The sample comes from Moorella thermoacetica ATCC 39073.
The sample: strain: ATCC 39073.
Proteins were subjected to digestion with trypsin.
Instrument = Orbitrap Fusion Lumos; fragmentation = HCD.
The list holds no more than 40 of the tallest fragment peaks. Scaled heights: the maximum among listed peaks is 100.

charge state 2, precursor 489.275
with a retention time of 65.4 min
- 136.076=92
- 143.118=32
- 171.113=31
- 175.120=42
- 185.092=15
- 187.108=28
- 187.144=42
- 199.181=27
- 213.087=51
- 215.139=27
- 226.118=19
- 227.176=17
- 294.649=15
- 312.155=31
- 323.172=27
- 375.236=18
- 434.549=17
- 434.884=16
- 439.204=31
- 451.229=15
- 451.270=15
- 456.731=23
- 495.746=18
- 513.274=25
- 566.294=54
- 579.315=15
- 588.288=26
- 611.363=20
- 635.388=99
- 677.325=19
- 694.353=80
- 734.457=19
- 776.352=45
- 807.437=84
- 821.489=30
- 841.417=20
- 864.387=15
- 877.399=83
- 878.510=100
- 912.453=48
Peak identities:
  175.120 y1 +R
  451.270 y3 +YL
  566.294 y4 +D
  694.353 y5 +Q
  807.437 y6 +L
  171.113 b2 +VA
  677.325 y5-NH3
  143.118 a2
  136.076 Imm-Y
Proposed peptides:
- VALQDYLR, 99%
Calculated monoisotopic mass: 976.5342 Da
Explained intensity: 31%
Bonds covered: 5 of 7
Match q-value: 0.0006
Likely also present: VGSVFLLSR, 2+, precursor 489.30. Ions: y3 375.236, y5 635.388, y6 734.457, y7 821.489, y8 878.510